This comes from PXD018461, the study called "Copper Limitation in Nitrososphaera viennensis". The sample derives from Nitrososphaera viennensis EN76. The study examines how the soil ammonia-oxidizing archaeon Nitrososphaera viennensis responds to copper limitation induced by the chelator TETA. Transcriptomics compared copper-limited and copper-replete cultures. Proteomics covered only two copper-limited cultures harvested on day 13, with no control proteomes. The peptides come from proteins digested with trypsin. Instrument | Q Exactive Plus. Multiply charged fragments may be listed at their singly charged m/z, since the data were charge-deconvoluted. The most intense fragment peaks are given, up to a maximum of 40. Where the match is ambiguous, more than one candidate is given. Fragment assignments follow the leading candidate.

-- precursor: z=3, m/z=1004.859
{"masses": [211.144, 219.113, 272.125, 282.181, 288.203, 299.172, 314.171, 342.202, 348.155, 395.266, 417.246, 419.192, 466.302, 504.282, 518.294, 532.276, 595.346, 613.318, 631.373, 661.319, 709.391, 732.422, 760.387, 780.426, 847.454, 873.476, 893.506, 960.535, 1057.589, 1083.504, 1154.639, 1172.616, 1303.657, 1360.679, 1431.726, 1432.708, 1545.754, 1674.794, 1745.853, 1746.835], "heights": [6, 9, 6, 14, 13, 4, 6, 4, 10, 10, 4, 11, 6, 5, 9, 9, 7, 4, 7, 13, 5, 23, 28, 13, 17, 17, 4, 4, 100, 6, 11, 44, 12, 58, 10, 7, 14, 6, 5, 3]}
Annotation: 1057.589 [y9], 1360.679 [y12], 1172.616 [y10], 760.387 [b7], 732.422 [y6], 873.476 [b8], 847.454 [y7], 1545.754 [y14], 282.181 [internal-PLA], 288.203 [y2], 661.319 [b6], 1303.657 [y11], 419.192 [b4], 1154.639 [b11], 348.155 [b3], 1431.726 [y13], 395.266 [internal-IPLA], 219.113 [b2], 532.276 [b5], 518.294 [y4], 595.346 [internal-PLALAE], 631.373 [y5], 1674.794 [y15], 211.144 [internal-IP], 466.302 [internal-PLALA], 272.125 [internal-AEA], 314.171 [internal-EAL], 504.282 [a5], 342.202 [internal-LEV], 417.246 [y3], 960.535 [y8]
Proposed sequence: FAEALEVIPLALAENAGMDPIDTLTELR (0.99)
Molecular formula: C134H218N32O44S; Calculated mass: 3011.5525 Da; Species: Nitrososphaera viennensis; Neutral mass: 3011.555 Da; Residues whose order the peaks leave open: F1-A2, P9-A11, L12-A13, L27-R28